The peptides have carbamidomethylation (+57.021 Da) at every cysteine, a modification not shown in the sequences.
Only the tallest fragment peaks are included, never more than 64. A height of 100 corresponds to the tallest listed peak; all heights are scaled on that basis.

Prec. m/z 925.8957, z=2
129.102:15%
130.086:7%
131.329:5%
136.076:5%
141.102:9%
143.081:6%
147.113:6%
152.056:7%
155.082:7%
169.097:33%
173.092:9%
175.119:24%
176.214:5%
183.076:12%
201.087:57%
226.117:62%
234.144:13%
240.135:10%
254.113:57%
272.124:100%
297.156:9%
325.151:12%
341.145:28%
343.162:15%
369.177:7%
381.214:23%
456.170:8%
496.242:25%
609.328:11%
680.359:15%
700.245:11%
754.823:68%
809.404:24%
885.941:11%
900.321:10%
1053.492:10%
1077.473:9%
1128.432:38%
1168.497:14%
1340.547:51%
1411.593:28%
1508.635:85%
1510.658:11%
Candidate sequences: {"EAAAPAGDDEDEALDFSK": "99%"}
PTMs: none
Elemental formula: C77H115N19O34
Theoretical neutral mass: 1849.7854 Da
Mass error: -4.6 ppm
Share of listed intensity explained: 83%
Cleavages seen: 13 of 17
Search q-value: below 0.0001
Protein match: Translation initiation factor IF2/IF5 domain-containing protein (PANT1444_LOCUS20296, A0A7S0I400)
Position in protein: 48-65
Protein's organism: Phaeocystis antarctica
Interpreted peaks:
129.102:15% (y1-18)
130.086:7% (y1-17)
131.329:5% (?)
136.076:5% (?)
141.102:9% (internal-AP-28)
143.081:6% (internal-AA)
147.113:6% (y1)
152.056:7% (?)
155.082:7% (?)
169.097:33% (internal-AP)
173.092:9% (a2)
175.119:24% (?)
176.214:5% (?)
183.076:12% (b2-18)
201.087:57% (b2)
226.117:62% (internal-PAG)
234.144:13% (y2)
240.135:10% (internal-AAP)
254.113:57% (b3-18)
272.124:100% (b3)
297.156:9% (internal-APAG)
325.151:12% (b4-18)
341.145:28% (internal-PAGD)
343.162:15% (b4)
369.177:7% (?)
381.214:23% (y3)
456.170:8% (internal-PAGDD)
496.242:25% (y4)
609.328:11% (y5)
680.359:15% (y6)
700.245:11% (?)
754.823:68% (y14^2)
809.404:24% (y7)
885.941:11% (?)
900.321:10% (?)
1053.492:10% (?)
1077.473:9% (?)
1128.432:38% (?)
1168.497:14% (y10)
1340.547:51% (y12)
1411.593:28% (y13)
1508.635:85% (y14)
1510.658:11% (?)

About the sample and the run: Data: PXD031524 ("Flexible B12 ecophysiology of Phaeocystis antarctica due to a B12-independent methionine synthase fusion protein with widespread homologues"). The origin of the sample is Phaeocystis antarctica. Tryptic digests of culture proteins; trap and C18 reverse-phase nano-LC (140 min gradient) on a Q Exactive Orbitrap, data-dependent top-10 MS2, label-free. Peptides were produced with trypsin as the protease. MS used: Q Exactive.